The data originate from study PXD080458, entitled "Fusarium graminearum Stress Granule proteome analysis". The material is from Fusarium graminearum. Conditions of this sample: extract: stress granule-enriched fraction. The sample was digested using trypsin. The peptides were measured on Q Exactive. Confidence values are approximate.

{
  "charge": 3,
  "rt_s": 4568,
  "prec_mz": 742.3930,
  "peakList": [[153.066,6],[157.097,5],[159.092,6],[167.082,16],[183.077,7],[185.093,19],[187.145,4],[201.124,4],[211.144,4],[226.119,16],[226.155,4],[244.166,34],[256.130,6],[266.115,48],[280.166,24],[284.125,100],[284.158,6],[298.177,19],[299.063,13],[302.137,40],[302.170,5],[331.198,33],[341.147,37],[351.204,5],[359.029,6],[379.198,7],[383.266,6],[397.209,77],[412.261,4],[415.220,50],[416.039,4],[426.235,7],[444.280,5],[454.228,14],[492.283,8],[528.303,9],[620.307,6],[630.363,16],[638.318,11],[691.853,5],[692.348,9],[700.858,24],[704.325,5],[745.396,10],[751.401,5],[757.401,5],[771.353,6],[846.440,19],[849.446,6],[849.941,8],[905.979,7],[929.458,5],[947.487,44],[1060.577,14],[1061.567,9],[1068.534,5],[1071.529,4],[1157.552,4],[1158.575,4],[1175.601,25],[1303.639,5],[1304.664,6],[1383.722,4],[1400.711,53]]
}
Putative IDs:
1. (+42.01)-ASTLLPSLPQDITTDWLSPK, probability 0.99
Molecular formula: C101H161N23O33; Monoisotopic mass: 2224.1627 Da; Matched intensity: 82%; Order not shown by the fragments: A1-T3, P6-S7, P19-K20
Annotated peaks:
- y2, 244.166
- y3, 331.198
- y4, 444.280
- y5, 630.363
- y6, 745.396
- y7, 846.440
- y8, 947.487
- y9, 1060.577
- y10, 1175.601
- y11, 1303.639
- y12, 1400.711
- y12^2, 700.858
- y13^2, 757.401
- y15^2, 849.446
- y16^2, 905.979
- b3, 302.137
- b4, 415.220
- b5, 528.303
- y2-H2O, 226.155
- y3-H2O^2, 157.097
- y10-NH3, 1158.575
- y12-H2O^2, 691.853
- y12-NH3^2, 692.348
- b2-H2O, 183.077
- b3-H2O, 284.125
- b4-H2O, 397.209
- internal PS-H2O, 167.082
- internal PS, 185.093
- internal SL, 201.124
- internal LP, 211.144
- internal PQ, 226.119
- internal LPS-H2O, 280.166
- internal LPS, 298.177
- internal STL, 302.170
- internal PQD, 341.147
- internal SLPQ, 426.235
- internal LPQD, 454.228
- internal PSLPQD, 638.318
- immonium W, 159.092
- y15^2 isotope, 849.941